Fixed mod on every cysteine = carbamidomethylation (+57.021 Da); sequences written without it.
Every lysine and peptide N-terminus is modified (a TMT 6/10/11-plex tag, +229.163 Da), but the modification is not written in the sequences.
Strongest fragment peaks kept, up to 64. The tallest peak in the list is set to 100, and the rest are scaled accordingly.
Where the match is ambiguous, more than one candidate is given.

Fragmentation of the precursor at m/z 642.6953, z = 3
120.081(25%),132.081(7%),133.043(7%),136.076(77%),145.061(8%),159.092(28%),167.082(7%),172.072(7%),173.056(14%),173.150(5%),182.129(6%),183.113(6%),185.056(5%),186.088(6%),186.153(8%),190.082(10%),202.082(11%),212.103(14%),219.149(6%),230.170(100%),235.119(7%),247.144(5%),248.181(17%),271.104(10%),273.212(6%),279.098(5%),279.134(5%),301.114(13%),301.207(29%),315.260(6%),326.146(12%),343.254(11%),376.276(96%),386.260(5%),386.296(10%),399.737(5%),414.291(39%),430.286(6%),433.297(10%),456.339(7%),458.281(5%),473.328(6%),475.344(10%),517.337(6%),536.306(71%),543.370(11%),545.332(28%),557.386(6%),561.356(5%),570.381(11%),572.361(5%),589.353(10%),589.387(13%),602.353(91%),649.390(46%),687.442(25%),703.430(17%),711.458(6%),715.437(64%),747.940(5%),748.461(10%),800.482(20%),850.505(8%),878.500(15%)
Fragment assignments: y1 +K 376.276, y2 +C 536.306, y3 +L 649.390, y4 +V 748.461, b1 +A 301.207, b2 +L 414.291, b3 +M 545.332, b4 +G 602.353, b5 +L 715.437, b6 +Y 878.500, a1 273.212, a2 386.296, a3 517.337, a5 687.442, a6 850.505, int NG 172.072, int GQ 186.088, immonium C(cam) 133.043, immonium Y 136.076, whole tag 230.170
Call: ALMGLYNGQVLCK picked at isotope +1
Match confidence: 60%
Alternatives: ALMGLYN[+0.9840]GQVLCK, 30%

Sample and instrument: Species of origin: Mus musculus. Mice were colonized from birth with the minimal microbiota Oligo-MM with or without Extibacter muris and fed a low-fat or high-fat diet for eight weeks. Liver proteomes were measured by TMT-labelled untargeted proteomics to assess the effect of E. muris colonization. Experimental condition: material: liver. Protease for the digest: trypsin. The mass spectrometer used for acquisition was Q Exactive HF.